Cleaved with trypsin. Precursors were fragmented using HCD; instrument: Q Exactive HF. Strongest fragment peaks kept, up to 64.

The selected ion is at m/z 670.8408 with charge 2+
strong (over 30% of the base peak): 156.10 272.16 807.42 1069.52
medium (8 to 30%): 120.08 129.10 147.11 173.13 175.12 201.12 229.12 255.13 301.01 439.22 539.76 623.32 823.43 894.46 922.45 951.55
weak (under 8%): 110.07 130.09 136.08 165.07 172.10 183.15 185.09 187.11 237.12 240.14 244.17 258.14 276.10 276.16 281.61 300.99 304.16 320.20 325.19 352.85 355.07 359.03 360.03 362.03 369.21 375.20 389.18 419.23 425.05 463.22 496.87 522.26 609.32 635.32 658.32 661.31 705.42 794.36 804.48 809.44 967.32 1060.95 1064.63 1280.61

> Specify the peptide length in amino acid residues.
11 residues.

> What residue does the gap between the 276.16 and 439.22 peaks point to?
That is a gap of 163.06, so it matches tyrosine (Y) (residue mass 163.06).

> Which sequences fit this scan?
AK[Lactyl]FDPTGIYEK (prob. 90%)

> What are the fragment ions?
147.11 = y(1), 276.16 = y(2), 439.22 = y(3), 609.32 = y(5), 807.42 = y(7), 922.45 = y(8), 1069.52 = y(9), 635.32 = y(10)^2, 272.16 = b(2), 419.23 = b(3), 129.10 = y(1)-H2O, 130.09 = y(1)-NH3, 258.14 = y(2)-H2O, 255.13 = b(2)-NH3, 244.17 = a(2), 369.21 = internal PTGI, 463.22 = internal K[Lactyl]FD, 120.08 = imm(F), 136.08 = imm(Y)